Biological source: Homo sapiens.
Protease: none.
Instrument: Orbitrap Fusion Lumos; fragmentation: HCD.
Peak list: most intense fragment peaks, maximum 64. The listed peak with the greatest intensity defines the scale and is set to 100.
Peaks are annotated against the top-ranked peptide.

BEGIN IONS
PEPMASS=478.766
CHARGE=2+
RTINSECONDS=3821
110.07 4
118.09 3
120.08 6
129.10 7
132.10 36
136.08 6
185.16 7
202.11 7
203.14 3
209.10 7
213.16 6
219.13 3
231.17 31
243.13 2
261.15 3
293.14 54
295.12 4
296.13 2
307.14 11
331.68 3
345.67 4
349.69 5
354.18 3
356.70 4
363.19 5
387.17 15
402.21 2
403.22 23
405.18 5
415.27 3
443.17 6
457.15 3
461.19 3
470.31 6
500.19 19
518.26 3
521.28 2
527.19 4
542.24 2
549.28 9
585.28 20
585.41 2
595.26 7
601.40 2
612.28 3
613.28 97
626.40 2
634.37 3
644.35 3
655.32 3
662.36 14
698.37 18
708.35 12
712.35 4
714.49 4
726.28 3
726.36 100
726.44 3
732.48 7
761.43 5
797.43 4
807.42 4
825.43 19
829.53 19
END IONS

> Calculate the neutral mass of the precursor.
955.517 Da, i.e. (m/z − 1.00728) × 2.

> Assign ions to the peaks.
132.10  y1
231.17  y2
209.10  b2
296.13  b3
443.17  b4
500.19  b5
613.28  b6
307.14  b6++
726.36  b7
825.43  b8
213.16  y2-H2O
549.28  b6-CH4SO
595.26  b6-H2O
662.36  b7-CH4SO
708.35  b7-H2O
761.43  b8-CH4SO
807.42  b8-H2O
585.28  a6
698.37  a7
797.43  a8
405.18  internal-SM[Oxidation]GI
110.07  Imm-H

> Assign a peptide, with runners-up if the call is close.
- AHSM[Oxidation]GIIVL | confident, 99%

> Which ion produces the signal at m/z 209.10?
That's b2 at m/z 209.10, in other words the first 2 residues (AH), charge 1+.